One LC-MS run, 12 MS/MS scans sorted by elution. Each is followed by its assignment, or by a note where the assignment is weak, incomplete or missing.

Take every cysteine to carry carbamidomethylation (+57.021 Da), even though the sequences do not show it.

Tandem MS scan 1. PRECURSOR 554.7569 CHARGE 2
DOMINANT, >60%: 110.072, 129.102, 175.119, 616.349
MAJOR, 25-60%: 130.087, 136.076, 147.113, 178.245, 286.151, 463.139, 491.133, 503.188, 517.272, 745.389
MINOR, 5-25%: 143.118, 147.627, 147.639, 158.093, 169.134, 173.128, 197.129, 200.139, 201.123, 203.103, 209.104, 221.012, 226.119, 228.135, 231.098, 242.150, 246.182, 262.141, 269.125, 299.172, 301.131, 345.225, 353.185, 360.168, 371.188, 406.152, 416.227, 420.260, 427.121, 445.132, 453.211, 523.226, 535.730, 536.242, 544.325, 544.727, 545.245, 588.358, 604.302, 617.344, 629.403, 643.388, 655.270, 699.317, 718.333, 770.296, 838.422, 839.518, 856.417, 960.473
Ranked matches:
1. M[Oxidation]SQEVGDAVR isolated at M+1 - fairly confident
Modified residues: oxidation on M1
Calculated monoisotopic mass: 1106.5026 Da
Matched intensity: 22%
Order not shown by the fragments: S2-Q3, G6-D7, A8-V9
Assigned peaks: 158.093: y1-NH3, 175.119: y1, 345.225: y3, 517.272: y5, 545.245: p-H2O 2+, 616.349: y6, 745.389: y7, 856.417: y8-NH3, 960.473: y9

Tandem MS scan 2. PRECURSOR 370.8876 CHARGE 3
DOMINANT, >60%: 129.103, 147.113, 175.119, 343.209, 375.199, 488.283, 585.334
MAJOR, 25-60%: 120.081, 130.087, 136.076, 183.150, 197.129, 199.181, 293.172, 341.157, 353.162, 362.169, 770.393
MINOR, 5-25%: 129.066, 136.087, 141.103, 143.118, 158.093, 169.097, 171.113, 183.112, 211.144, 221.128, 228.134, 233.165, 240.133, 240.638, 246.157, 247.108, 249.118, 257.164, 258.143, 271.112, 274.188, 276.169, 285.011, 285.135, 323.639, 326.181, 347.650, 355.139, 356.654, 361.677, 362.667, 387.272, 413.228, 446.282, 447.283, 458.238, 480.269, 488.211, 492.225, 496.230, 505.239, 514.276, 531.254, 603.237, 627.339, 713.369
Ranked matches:
1. IILGGAATHTR isolated at M+1 - leaning
Assigned peaks: 158.093: y1-NH3, 175.119: y1, 199.181: a2, 276.169: y2, 413.228: y3, 514.276: y4, 713.369: y7, 770.393: y8

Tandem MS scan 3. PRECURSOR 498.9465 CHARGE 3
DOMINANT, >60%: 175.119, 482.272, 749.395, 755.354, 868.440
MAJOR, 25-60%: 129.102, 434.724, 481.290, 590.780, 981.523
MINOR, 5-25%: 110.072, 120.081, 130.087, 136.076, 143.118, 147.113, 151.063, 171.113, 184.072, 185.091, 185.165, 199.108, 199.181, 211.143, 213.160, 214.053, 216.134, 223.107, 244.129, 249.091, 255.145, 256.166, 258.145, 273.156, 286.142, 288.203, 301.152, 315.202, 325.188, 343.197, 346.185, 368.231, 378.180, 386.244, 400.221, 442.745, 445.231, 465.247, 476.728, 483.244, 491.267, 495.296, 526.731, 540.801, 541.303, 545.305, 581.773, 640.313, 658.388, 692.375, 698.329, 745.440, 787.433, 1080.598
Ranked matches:
1. LGSGVVILGSQHNGR isolated at M+1 - confident
Modified residues: none
Calculated monoisotopic mass: 1492.8110 Da
Matched intensity: 42%
Order not shown by the fragments: L1-G2, G4-V5, S10-Q11, N13-G14
Assigned peaks: 110.072: immonium H, 143.118: a2, 171.113: b2, 175.119: y1, 244.129: int. SGV, 256.166: int. GVV, 258.145: b3, 301.152: int. GSGV, 343.197: int. SGVV, 346.185: y3, 378.180: y7 2+, 434.724: y8 2+, 483.244: y4, 491.267: y9 2+, 495.296: b6-H2O, 540.801: y10 2+, 541.303: y10 2+ isotope, 698.329: y6, 755.354: y7, 868.440: y8, 981.523: y9, 1080.598: y10

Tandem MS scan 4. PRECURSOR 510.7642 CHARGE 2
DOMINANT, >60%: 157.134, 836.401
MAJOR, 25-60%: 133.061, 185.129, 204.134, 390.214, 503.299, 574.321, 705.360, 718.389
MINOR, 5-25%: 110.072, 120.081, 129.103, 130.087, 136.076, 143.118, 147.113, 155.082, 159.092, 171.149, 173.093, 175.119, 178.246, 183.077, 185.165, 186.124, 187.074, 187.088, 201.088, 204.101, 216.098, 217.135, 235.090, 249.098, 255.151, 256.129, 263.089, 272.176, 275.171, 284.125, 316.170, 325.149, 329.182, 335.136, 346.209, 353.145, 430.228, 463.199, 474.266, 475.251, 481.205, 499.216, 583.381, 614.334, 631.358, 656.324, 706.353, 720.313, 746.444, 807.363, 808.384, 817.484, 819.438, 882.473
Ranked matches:
1. EATSQLWGK isolated at M+1 - confident
Modified residues: none
Calculated monoisotopic mass: 1018.5084 Da
Matched intensity: 32%
Protein: DUF4020 domain-containing protein (Moth_0643, Q2RKR8)
Order not shown by the fragments: E1-A2
Assigned peaks: 129.103: y1-H2O, 130.087: y1-NH3, 147.113: y1, 159.092: immonium W, 173.093: a2, 183.077: b2-H2O, 186.124: y2-H2O, 201.088: b2, 204.134: y2, 284.125: b3-H2O, 329.182: int. SQL, 390.214: y3, 430.228: int. TSQL, 499.216: b5-H2O, 503.299: y4, 614.334: y5-NH3, 631.358: y5, 718.389: y6, 819.438: y7

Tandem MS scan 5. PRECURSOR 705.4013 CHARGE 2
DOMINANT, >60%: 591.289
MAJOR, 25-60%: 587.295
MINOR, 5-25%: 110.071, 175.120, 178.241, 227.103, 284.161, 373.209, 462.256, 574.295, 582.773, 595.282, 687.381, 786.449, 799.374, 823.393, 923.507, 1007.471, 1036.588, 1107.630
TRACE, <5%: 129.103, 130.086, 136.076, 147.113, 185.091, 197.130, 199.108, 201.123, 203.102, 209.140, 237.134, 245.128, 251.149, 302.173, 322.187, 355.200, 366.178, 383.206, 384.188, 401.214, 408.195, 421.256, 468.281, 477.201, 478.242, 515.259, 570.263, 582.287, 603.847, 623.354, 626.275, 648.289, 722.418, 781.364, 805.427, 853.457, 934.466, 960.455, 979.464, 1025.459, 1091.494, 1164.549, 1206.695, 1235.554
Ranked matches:
1. TTVALHVIAEAQR isolated at M+1 - confident
Modified residues: none
Calculated monoisotopic mass: 1407.7834 Da
Matched intensity: 36%
Order not shown by the fragments: A9-Q12
Assigned peaks: 110.071: immonium H, 175.120: y1, 185.091: b2-H2O, 203.102: b2, 284.161: b3-H2O, 302.173: b3, 322.187: int. ALH, 355.200: b4-H2O, 373.209: b4, 421.256: int. VALH, 462.256: y8 2+, 468.281: b5-H2O, 574.295: y5, 603.847: y11 2+, 623.354: b6, 687.381: y6, 722.418: b7, 786.449: y7, 923.507: y8, 1036.588: y9, 1107.630: y10, 1206.695: y11

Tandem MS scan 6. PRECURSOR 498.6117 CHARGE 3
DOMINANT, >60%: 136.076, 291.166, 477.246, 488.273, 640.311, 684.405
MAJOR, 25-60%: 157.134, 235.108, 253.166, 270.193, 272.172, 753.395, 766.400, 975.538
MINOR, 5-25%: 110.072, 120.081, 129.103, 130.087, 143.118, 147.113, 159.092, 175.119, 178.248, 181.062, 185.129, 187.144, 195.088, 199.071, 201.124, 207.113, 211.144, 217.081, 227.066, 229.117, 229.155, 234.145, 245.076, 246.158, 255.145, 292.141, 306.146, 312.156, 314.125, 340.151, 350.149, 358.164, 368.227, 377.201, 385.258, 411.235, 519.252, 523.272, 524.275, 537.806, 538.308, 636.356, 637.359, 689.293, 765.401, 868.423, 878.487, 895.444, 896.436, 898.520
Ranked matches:
1. LAYAVPGHPLVAER isolated at M+1 - fairly confident
Modified residues: none
Calculated monoisotopic mass: 1491.8198 Da
Matched intensity: 34%
Order not shown by the fragments: L1-A2, Y3-A4, P9-E13
Assigned peaks: 110.072: immonium H, 136.076: immonium Y, 157.134: a2, 175.119: y1, 185.129: b2, 292.141: int. PGH, 306.146: int. AYA, 411.235: y7 2+, 488.273: y9 2+, 537.806: y10 2+, 538.308: y10 2+ isotope, 684.405: y6, 878.487: y8, 975.538: y9

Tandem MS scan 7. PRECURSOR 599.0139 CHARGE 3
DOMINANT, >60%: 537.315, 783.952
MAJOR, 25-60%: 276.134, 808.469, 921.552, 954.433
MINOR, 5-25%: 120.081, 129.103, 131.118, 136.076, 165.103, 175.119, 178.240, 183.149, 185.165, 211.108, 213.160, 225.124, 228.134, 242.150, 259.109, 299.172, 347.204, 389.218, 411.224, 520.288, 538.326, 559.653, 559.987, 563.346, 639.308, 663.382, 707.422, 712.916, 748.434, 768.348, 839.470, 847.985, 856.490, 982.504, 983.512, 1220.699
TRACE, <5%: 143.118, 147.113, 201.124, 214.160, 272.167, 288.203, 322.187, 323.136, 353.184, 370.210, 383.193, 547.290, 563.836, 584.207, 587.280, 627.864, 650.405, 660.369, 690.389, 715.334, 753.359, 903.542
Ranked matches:
1. VQAAVAELRPLALDTAR isolated at M+1 - confident
Modified residues: none
Calculated monoisotopic mass: 1793.0159 Da
Matched intensity: 36%
Order not shown by the fragments: L8-R9, P10-D14, T15-A16
Assigned peaks: 165.103: y3-H2O 2+, 175.119: y1, 211.108: b2-NH3, 228.134: b2, 242.150: int. AAV, 299.172: b3, 347.204: y3, 353.184: b4-NH3, 370.210: b4, 563.346: y10 2+, 627.864: y11 2+, 663.382: y12 2+, 712.916: y13 2+, 748.434: y14 2+, 783.952: y15 2+, 839.470: y8-NH3, 847.985: y16 2+, 856.490: y8

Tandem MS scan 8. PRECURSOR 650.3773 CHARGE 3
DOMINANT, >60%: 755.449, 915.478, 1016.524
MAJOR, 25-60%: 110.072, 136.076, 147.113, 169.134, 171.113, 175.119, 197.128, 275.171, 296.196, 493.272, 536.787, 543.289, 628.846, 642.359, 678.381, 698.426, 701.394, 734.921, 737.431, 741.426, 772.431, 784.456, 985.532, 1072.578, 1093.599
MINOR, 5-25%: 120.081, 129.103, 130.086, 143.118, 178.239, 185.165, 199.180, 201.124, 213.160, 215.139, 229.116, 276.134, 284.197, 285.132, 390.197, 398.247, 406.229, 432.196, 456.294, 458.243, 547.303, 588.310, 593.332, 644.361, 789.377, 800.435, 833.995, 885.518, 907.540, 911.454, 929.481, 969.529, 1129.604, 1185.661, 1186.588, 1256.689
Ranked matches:
1. GGAPVVIVALSPTHGHPALR - confident
Modified residues: none
Calculated monoisotopic mass: 1948.1007 Da
Error: +4.8 ppm
Matched intensity: 30%
Protein: Nitroreductase (Moth_1834, Q2RHF5)
Order not shown by the fragments: G1-P4, P12-H16, P17-L19
Assigned peaks: 110.072: immonium H, 175.119: y1, 284.197: int. IVA, 296.196: int. PVV, 456.294: y4, 493.272: y9 2+, 536.787: y10 2+, 593.332: y11 2+, 628.846: y12 2+, 644.361: p-H2O 3+, 678.381: y13 2+, 734.921: y14 2+, 784.456: y15 2+, 833.995: y16 2+, 985.532: y9, 1072.578: y10, 1185.661: y11, 1256.689: y12

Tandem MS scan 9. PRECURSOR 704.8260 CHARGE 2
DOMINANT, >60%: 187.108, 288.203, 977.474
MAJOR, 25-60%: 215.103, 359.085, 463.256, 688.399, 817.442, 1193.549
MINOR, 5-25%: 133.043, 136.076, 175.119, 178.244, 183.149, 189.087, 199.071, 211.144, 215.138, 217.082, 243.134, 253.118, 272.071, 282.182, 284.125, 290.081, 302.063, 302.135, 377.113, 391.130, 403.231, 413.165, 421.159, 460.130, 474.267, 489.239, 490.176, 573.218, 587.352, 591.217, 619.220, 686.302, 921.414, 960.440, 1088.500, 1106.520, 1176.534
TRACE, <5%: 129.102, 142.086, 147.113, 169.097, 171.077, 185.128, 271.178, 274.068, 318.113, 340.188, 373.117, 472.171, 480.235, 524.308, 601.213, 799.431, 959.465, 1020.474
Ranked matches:
1. DVSECETLADLR isolated at M+1 - confident
Modified residues: only the fixed ones
Calculated monoisotopic mass: 1406.6348 Da
Matched intensity: 70%
Order not shown by the fragments: D1-V2
Assigned peaks: 133.043: immonium C(cam), 175.119: y1, 185.128: int. LA, 187.108: a2, 189.087: int. SE-CO, 199.071: int. SE-H2O, 215.103: b2, 215.138: int. TL, 217.082: int. SE, 271.178: y2-NH3, 272.071: int. EC-H2O, 284.125: b3-H2O, 288.203: y2, 290.081: int. EC, 302.135: b3, 373.117: int. CET-H2O, 377.113: int. SEC, 391.130: int. CET, 403.231: y3, 413.165: b4-H2O, 474.267: y4, 480.235: y8-H2O 2+, 489.239: y8 2+, 587.352: y5, 688.399: y6, 799.431: y7-H2O, 817.442: y7, 959.465: y8-H2O, 960.440: y8-NH3, 977.474: y8, 1088.500: y9-H2O, 1106.520: y9, 1193.549: y10

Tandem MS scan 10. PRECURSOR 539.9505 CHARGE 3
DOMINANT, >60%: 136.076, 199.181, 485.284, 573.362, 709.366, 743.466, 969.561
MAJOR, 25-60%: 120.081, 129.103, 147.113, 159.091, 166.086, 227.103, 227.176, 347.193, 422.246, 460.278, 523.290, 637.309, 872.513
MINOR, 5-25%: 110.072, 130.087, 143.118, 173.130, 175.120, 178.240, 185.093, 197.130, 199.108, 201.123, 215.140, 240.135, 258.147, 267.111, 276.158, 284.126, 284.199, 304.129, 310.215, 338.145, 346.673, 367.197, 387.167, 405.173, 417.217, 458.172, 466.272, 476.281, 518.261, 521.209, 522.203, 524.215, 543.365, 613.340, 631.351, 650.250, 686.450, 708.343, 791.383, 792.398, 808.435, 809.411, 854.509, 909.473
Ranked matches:
1. EHAWIATVWGVGYK isolated at M+1 - fairly confident
Modified residues: none
Calculated monoisotopic mass: 1615.8147 Da
Matched intensity: 31%
Order not shown by the fragments: E1-H2, W4-I5, G10-V11, G12-Y13
Assigned peaks: 110.072: immonium H, 129.103: y1-H2O, 130.087: y1-NH3, 136.076: immonium Y, 147.113: y1, 159.091: immonium W, 267.111: b2, 338.145: b3, 346.673: y6-NH3 2+, 367.197: y3, 523.290: y5, 637.309: b5, 708.343: b6, 709.366: y6, 791.383: b7-H2O, 808.435: y7, 909.473: y8

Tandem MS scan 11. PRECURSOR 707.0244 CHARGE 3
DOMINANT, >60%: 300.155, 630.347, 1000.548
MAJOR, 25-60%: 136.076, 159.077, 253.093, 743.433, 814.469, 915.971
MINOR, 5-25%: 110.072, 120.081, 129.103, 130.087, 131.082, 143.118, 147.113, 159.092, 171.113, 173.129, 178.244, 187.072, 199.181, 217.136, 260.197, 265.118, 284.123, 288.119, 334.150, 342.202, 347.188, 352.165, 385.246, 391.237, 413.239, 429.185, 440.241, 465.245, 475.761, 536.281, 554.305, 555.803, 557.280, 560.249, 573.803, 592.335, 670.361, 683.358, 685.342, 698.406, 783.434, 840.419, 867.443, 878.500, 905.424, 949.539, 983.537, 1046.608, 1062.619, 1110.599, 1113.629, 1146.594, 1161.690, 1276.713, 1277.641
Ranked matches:
1. TGEPFDRPITVGYMYMLK isolated at M+1 - fairly confident
Modified residues: none
Calculated monoisotopic mass: 2117.0326 Da
Matched intensity: 24%
Order not shown by the fragments: T1-G2, F5-V11, G12-Y13
Assigned peaks: 120.081: immonium F, 129.103: y1-H2O, 130.087: y1-NH3, 131.082: a2, 136.076: immonium Y, 147.113: y1, 159.077: b2, 260.197: y2, 284.123: int. GEP, 288.119: b3, 391.237: y3, 554.305: y4, 685.342: y5, 867.443: y14 2+, 905.424: y7, 915.971: y15 2+

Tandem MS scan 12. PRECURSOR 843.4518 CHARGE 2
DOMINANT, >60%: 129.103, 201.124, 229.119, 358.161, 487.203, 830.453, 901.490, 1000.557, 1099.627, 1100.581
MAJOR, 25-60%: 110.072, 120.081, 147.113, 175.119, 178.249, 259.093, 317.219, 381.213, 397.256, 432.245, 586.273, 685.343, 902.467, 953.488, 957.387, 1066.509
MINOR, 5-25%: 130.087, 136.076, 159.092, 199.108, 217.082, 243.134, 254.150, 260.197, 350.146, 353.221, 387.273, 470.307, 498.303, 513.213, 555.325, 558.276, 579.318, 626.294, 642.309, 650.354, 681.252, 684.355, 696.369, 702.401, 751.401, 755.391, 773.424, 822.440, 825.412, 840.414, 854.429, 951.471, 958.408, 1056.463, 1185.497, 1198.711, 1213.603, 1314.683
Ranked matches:
1. DLEEVVVAGAFGTHLK isolated at M+1 - confident
Modified residues: none
Calculated monoisotopic mass: 1683.8832 Da
Matched intensity: 55%
Order not shown by the fragments: D1-L2
Assigned peaks: 110.072: immonium H, 120.081: immonium F, 129.103: y1-H2O, 130.087: y1-NH3, 147.113: y1, 201.124: a2, 229.119: b2, 243.134: int. LE, 259.093: int. EE, 260.197: y2, 358.161: b3, 397.256: y3, 487.203: b4, 498.303: y4, 555.325: y5, 558.276: a5, 586.273: b5, 685.343: b6, 702.401: y6, 773.424: y7, 830.453: y8, 901.490: y9, 1000.557: y10, 1099.627: y11

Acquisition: Species of origin: Moorella thermoacetica ATCC 39073. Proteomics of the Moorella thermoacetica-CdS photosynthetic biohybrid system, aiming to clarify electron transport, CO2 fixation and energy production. The sample: strain: ATCC 39073. The digesting enzyme was trypsin. Instrument used: Orbitrap Fusion Lumos. Fragmentation used: HCD.